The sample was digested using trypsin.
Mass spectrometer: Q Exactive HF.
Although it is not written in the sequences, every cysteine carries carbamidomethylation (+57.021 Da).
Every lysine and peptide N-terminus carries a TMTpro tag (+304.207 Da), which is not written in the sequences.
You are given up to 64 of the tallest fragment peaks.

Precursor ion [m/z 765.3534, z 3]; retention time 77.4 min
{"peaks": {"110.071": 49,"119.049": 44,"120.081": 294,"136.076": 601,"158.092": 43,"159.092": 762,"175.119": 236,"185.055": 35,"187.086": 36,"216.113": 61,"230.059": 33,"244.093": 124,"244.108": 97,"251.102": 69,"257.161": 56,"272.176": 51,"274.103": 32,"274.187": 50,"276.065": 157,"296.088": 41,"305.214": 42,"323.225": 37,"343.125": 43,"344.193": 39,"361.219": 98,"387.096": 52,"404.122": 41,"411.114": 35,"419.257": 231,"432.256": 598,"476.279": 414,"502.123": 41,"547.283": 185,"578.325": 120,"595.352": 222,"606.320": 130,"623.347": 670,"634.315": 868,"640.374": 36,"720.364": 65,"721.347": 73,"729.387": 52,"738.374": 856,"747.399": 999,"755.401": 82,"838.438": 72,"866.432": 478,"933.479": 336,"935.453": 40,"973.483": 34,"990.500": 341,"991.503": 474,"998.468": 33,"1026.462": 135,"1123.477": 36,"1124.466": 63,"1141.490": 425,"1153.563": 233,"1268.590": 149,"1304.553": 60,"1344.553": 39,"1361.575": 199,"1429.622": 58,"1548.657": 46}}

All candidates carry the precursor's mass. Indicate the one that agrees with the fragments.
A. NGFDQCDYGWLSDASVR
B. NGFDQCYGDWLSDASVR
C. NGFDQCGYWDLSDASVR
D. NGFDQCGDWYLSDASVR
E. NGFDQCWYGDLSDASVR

Option: A; peptide: NGFDQCDYGWLSDASVR.

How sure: 99%
Peak labels:
| m/z | ion |
|---|---|
| 120.081 | immonium F |
| 136.076 | immonium Y |
| 158.092 | y1-NH3 |
| 159.092 | immonium W |
| 175.119 | y1 |
| 216.113 | internal GW-CO |
| 244.093 | internal DQ |
| 244.108 | internal GW |
| 257.161 | y2-NH3 |
| 274.103 | internal SDA |
| 274.187 | y2 |
| 276.065 | internal CD |
| 305.214 | tag ion |
| 344.193 | y3-NH3 |
| 361.219 | y3 |
| 404.122 | internal DQC |
| 419.257 | b1 |
| 432.256 | y4 |
| 476.279 | b2 |
| 547.283 | y5 |
| 595.352 | a3 |
| 606.320 | b3-NH3 |
| 623.347 | b3 |
| 634.315 | y6 |
| 720.364 | b4-H2O |
| 721.347 | b4-NH3 |
| 729.387 | y7-H2O |
| 738.374 | b4 |
| 747.399 | y7 |
| 838.438 | a5 |
| 866.432 | b5 |
| 933.479 | y8 |
| 990.500 | y9 |
| 998.468 | a6 |
| 1026.462 | b6 |
| 1123.477 | b7-H2O |
| 1124.466 | b7-NH3 |
| 1141.490 | b7 |
| 1153.563 | y10 |
| 1268.590 | y11 |
| 1304.553 | b8 |
| 1344.553 | b9-NH3 |
| 1361.575 | b9 |